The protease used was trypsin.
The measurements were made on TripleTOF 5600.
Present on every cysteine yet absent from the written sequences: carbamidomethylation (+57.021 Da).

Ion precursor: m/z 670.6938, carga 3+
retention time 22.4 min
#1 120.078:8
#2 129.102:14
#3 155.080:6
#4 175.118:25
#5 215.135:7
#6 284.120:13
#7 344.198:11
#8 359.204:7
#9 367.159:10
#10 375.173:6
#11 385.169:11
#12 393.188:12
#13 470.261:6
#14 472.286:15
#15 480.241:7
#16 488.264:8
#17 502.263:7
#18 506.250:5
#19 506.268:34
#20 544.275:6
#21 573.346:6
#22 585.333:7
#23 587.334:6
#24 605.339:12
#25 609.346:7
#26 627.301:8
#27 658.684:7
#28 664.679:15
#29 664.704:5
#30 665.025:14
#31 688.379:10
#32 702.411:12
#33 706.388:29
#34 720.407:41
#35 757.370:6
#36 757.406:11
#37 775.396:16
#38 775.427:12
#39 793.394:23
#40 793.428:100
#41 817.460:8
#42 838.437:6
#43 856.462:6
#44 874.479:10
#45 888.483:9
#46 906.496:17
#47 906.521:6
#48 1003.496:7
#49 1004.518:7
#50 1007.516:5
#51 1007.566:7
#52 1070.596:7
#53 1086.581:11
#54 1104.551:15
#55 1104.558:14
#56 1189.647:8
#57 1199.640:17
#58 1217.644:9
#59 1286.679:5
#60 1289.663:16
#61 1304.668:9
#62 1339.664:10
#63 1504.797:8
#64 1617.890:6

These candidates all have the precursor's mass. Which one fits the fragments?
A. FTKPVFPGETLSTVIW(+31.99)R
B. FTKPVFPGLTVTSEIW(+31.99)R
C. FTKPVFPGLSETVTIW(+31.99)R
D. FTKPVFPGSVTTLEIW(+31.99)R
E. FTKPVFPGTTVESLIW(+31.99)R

Option A: FTKPVFPGETLSTVIW(+31.99)R.

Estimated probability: 0.90
Ions assigned:
793.428  y6
720.407  b6
506.268  y3
706.388  y5
175.118  y1
906.496  y7
1199.640  b11-H2O
775.396  y6-H2O
472.286  internal KPVF
664.679  precursor-H2O+++
665.025  precursor-NH3+++
1104.558  b10
284.120  internal PGE
605.339  y4
393.188  y2
702.411  b6-H2O
385.169  internal PGET
1086.581  b10-H2O
344.198  internal PVF
688.379  y5-H2O
874.479  b8
1217.644  b11
1304.668  b12
888.483  y7-H2O
817.460  b7
1504.797  b14
488.264  y3-H2O
1189.647  a11
120.078  F immonium
502.263  b9++
609.346  b11++
1007.566  y8
1003.496  b9
359.204  b3-H2O
215.135  internal TL
155.080  internal PG
587.334  y4-H2O
856.462  b8-H2O
1617.890  b15
375.173  y2-H2O
573.346  b5
544.275  b10-NH3++
1286.679  b12-H2O